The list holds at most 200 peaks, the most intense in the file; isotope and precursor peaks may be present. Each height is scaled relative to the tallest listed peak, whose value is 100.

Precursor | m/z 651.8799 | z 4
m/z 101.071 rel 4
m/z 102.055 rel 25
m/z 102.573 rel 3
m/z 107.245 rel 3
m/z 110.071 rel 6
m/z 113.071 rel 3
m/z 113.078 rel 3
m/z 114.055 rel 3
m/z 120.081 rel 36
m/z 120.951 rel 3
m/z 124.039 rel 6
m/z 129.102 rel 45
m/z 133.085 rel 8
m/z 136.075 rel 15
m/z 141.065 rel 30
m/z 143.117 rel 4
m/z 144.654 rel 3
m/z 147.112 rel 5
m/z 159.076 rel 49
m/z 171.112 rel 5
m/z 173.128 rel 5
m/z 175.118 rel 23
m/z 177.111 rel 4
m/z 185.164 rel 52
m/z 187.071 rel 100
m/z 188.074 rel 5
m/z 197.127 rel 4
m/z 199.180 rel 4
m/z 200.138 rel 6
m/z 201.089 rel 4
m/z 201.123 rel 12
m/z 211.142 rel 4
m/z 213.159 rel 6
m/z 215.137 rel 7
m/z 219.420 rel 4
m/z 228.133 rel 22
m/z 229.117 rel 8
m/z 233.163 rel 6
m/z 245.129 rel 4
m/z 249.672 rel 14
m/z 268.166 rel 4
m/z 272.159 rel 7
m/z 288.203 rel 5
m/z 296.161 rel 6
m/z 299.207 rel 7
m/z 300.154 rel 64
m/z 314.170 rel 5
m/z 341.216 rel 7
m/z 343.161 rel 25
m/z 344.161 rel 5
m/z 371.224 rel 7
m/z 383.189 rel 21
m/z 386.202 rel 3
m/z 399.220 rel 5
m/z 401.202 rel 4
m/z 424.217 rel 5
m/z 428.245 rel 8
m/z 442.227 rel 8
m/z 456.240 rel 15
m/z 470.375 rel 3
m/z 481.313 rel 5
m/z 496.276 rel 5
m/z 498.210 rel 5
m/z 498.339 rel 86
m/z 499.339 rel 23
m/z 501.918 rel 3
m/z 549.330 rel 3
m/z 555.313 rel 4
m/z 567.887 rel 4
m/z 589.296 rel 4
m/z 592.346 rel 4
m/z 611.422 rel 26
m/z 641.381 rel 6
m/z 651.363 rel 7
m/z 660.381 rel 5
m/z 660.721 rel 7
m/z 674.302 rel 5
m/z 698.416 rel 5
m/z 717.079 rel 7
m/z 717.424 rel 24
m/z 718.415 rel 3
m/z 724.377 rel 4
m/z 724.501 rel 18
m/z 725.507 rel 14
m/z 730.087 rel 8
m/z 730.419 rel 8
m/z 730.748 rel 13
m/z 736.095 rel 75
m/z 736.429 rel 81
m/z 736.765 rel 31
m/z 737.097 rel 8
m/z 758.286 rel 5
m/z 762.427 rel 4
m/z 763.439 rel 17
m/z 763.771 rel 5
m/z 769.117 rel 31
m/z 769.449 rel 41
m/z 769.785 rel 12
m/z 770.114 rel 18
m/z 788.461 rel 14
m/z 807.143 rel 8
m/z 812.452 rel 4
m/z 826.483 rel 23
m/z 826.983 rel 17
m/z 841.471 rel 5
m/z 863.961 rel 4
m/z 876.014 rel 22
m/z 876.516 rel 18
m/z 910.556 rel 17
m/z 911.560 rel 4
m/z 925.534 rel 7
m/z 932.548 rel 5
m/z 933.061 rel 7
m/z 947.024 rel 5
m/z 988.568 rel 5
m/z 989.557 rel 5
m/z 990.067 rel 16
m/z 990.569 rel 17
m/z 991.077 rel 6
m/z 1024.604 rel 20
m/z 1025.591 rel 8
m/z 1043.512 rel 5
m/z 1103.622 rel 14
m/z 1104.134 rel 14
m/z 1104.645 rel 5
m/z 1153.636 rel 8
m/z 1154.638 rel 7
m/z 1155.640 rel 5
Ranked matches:
1. GELVGGLDIVKELKENGELLPILR: 99%
Mods: none | Calculated mass: 2603.4898 Da | Precursor mass error: +0.3 ppm | Explained intensity: 68% | Bond coverage: 18 of 23 | Order not fixed by the main ion series: G1-E2, G6-L7, E12-L13, G17-E18, P21-I22
Peak labels:
175.118  y1+
288.203  y2+
498.339  y4+
249.672  y4++
611.422  y5+
724.501  y6+
910.556  y8+
1024.604  y9+
1153.636  y10+
641.381  y11++
762.427  y13++
826.483  y14++
876.014  y15++
932.548  y16++
990.067  y17++
660.381  y17+++
717.079  y19+++
1103.622  y20++
736.095  y20+++
769.117  y21+++
187.071  b2+
300.154  b3+
399.220  b4+
456.240  b5+
481.313  y4-NH3+
717.424  b14-H2O++
159.076  a2+
272.159  a3+
371.224  a4+
428.245  a5+
143.117  int. GL-CO
171.112  int. GL
185.164  int. LV-CO
201.123  int. LD-CO
211.142  int. LP
213.159  int. LV
228.133  int. GGL
229.117  int. LD
102.055  imm E
188.074  b2+ iso1
499.339  y4+ iso1
660.721  y17+++ iso1
725.507  y6+ iso1
736.429  y20+++ iso1
736.765  y20+++ iso2
737.097  y20+++ iso3
769.449  y21+++ iso1
769.785  y21+++ iso2
770.114  y21+++ iso3
826.983  y14++ iso1
876.516  y15++ iso1
911.560  y8+ iso1
990.569  y17++ iso1
991.077  y17++ iso2
1154.638  y10+ iso1
1155.640  y10+ iso2

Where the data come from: The sample under study is from Homo sapiens. The sample: material: ejaculated spermatozoa. For digestion, trypsin was used. MS/MS fragmentation: HCD.